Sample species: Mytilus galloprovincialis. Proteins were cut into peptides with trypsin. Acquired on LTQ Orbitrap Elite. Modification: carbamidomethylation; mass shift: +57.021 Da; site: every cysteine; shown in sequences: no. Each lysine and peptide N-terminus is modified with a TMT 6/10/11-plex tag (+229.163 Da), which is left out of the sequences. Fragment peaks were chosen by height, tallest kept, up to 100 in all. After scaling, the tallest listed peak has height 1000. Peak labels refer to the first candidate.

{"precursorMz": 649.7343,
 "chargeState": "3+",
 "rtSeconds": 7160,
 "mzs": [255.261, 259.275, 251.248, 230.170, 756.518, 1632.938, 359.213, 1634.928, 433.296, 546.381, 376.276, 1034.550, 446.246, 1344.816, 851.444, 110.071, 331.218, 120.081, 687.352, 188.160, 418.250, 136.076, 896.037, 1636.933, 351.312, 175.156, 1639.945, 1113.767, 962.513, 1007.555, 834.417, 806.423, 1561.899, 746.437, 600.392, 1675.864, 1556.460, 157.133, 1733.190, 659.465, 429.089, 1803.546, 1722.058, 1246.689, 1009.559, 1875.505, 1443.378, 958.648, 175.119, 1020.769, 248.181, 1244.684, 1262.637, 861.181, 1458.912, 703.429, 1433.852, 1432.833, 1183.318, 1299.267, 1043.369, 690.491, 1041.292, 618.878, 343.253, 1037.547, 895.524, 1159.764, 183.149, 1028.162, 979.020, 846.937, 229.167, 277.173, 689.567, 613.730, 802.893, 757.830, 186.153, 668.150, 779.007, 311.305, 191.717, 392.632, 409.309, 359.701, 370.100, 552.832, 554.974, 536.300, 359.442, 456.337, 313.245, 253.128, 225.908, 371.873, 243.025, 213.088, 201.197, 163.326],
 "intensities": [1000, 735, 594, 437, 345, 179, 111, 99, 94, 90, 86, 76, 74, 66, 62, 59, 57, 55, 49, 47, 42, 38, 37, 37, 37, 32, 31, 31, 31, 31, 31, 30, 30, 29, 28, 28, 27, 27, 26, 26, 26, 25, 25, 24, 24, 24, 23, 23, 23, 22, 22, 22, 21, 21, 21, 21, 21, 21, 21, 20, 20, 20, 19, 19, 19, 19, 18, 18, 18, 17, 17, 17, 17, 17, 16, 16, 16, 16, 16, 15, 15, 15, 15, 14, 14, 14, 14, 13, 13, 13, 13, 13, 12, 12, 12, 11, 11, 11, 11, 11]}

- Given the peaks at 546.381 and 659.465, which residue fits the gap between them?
  The step is 113.084; leucine or isoleucine (L/I) has residue mass 113.084 and matches it.

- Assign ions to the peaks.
  376.276 [y1], 433.296 [y2], 546.381 [y3], 659.465 [y4], 756.518 [y5], 1113.767 [y6], 359.213 [b1], 446.246 [b2], 687.352 [b5], 834.417 [b6], 331.218 [a1], 418.250 [a2], 806.423 [a6], 120.081 [F immonium], 230.170 [whole tag]

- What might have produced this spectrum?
  ESPGSFKPLIGK
Match probability: 99%
Not ruled out: none in contention

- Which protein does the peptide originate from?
  Glutathione S-transferase (MGAL_10B064320, A0A8B6BET0), residues 215 to 226.

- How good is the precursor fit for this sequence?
  Error +0.1 ppm vs. calculated m/z 649.7343.

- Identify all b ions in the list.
  b1, b2, b5 and b6.

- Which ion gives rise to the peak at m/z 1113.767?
  m/z 1113.767 is due to y6, that is, the last 6 residues (KPLIGK), charge 1+.